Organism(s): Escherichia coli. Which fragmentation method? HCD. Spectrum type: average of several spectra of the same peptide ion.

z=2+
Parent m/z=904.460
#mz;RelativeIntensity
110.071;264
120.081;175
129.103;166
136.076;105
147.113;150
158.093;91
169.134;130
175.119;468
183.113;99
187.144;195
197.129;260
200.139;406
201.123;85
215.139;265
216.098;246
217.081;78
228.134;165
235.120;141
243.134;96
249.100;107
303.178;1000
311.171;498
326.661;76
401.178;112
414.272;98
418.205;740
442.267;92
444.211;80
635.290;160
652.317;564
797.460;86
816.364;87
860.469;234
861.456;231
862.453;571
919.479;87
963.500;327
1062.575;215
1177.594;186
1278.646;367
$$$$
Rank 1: ITNITDVTPIPHNGC[Carbamidomethyl]R (prob. 60%); alternatively another sequence or form (prob. 40%)
Matched peaks: 110.071 imm. H, 158.093 y1-NH3, 175.119 y1, 187.144 a2, 197.129 b2-H2O, 215.139 b2, 311.171 b3-H2O, 414.272 a4, 442.267 b4, 444.211 int. NITD